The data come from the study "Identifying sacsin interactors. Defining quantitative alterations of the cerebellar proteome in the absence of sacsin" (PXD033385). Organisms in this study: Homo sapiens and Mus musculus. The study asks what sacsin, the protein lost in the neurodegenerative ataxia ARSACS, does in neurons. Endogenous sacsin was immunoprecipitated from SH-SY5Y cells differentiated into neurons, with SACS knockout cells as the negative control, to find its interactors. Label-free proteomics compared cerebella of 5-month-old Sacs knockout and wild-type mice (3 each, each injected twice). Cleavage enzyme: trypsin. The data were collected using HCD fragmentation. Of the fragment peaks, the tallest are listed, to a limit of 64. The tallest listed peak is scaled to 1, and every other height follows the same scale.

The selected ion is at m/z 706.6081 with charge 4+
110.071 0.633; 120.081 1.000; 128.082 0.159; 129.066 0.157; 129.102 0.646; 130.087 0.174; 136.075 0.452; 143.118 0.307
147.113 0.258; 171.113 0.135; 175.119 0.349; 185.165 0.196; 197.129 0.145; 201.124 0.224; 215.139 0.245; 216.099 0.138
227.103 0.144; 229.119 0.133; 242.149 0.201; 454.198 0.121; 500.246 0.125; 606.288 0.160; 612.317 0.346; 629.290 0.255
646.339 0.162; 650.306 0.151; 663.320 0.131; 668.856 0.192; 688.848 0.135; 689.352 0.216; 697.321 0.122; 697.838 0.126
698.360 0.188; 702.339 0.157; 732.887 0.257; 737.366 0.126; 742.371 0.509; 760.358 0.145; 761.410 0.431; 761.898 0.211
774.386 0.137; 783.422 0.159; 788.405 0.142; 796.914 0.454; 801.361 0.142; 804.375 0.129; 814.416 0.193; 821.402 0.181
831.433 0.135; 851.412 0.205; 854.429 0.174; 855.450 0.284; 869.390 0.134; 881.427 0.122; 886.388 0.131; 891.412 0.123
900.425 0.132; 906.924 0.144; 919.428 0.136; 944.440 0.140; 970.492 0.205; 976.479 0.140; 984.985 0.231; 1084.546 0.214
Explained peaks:
y1 +K: 147.113
y4 +EHS: 500.246
y5 +E: 629.290
y6 +I: 742.371
y7 +L: 855.450
y8 +D: 970.492
y9 +N: 1084.546
b7: 854.429
b10++ +LQQ: 612.317
b11++ +L: 668.856
b12++ +Q: 732.887
b13++ +G: 761.410
b14++ +A: 796.914
b17++ +FND: 984.985
y1-H2O: 129.102
y1-NH3: 130.087
b2-NH3++: 120.081
b14-NH3++: 788.405
b17-NH3++: 976.479
internal GA: 129.066
internal DL-CO: 201.124
internal DL: 229.119
internal LQ: 242.149
imm(H): 110.071
Top hit: VREFANHLQQLQGAFNDLIEEHSK
Estimated probability: 99%
Molecular formula: C124H191N37O39
Error: -2.4 ppm
Share of listed intensity explained: 52%
Protein: Nuclear mitotic apparatus protein 1 (Numa1, E9Q7G0)
Measured neutral mass: 2822.403 Da
Residues whose order the peaks leave open: V1-H7, L8-Q10, E21-S23